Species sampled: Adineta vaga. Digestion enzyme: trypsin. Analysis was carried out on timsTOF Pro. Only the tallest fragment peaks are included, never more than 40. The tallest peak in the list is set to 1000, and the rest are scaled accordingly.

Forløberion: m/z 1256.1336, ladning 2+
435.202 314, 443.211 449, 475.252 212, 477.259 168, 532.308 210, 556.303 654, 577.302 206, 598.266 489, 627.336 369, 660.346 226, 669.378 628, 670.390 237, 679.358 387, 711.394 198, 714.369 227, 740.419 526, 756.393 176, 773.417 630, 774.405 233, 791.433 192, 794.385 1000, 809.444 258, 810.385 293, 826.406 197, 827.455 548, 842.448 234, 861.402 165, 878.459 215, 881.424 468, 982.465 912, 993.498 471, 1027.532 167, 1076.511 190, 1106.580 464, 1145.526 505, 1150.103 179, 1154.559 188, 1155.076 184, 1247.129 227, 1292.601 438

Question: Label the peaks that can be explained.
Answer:
435.202  y3+
577.302  b5+
598.266  y4+
660.346  b6-H2O+
773.417  b7-H2O+
774.405  b7-NH3+
791.433  b7+
794.385  y6+
878.459  b8+
881.424  y7+
982.465  y8+
993.498  b9+
1106.580  b10+
1145.526  y9+
1247.129  precursor-H2O++
1292.601  y10+

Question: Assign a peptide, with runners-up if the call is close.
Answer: {"TFINTTLSDILFYTSPVYC(+57.02)QK": "near certain"}

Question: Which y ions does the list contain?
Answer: y3, y4, y6, y7, y8, y9 and y10.

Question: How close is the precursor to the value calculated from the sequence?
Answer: The computed m/z is 1256.1274; the error is therefore +4.9 ppm.